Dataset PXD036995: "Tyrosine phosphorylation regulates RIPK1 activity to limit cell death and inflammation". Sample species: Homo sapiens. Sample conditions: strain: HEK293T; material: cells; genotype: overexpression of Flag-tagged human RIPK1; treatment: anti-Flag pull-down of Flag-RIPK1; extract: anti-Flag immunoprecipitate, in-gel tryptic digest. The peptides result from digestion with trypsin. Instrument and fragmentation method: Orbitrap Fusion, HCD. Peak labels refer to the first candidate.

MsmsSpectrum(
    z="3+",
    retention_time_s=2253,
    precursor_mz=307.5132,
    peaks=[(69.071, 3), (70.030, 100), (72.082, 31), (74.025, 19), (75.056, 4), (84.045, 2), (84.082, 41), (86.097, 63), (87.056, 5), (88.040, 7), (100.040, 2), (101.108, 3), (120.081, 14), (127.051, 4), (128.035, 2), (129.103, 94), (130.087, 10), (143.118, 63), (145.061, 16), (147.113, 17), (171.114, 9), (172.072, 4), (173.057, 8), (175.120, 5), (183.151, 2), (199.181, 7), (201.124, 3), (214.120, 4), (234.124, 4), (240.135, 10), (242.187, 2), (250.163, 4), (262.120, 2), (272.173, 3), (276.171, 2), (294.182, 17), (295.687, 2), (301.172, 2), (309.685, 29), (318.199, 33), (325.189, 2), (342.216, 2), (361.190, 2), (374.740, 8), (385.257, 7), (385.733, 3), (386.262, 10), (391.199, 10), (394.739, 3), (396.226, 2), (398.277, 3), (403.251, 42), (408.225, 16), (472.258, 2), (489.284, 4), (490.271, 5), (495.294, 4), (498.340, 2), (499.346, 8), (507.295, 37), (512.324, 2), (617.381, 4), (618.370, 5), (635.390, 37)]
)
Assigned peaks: 147.11 [y1], 294.18 [y2], 408.23 [y3], 507.30 [y4], 635.39 [y5], 318.20 [y5^2], 374.74 [y6^2], 250.16 [y6^3], 403.25 [y7^2], 173.06 [b2], 129.10 [y1-H2O], 130.09 [y1-NH3], 276.17 [y2-H2O], 391.20 [y3-NH3], 489.28 [y4-H2O], 490.27 [y4-NH3], 618.37 [y5-NH3], 309.69 [y5-NH3^2], 394.74 [y7-NH3^2], 396.23 [b4-H2O], 495.29 [b5-H2O], 88.04 [a1], 145.06 [a2], 143.12 [int(GI-CO)], 171.11 [int(GI)], 214.12 [int(VN)], 234.12 [int(NF-CO)], 242.19 [int(IK)], 262.12 [int(NF)], 342.22 [int(KVN)], 361.19 [int(VNF)], 398.28 [int(GIKV)], 72.08 [imm(V)], 84.08 [imm(K-NH3)], 86.10 [imm(L/I)], 87.06 [imm(N)], 101.11 [imm(K)], 120.08 [imm(F)]
Suggested sequence: N[Deamidated]GIKVNFK (99%)
Error: +5.5 ppm | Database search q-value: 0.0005 | Protein match: Green fluorescent protein (GFP, P42212) | Residues: 159-166 | Taxon: Aequorea victoria | Observed mass: 919.518 Da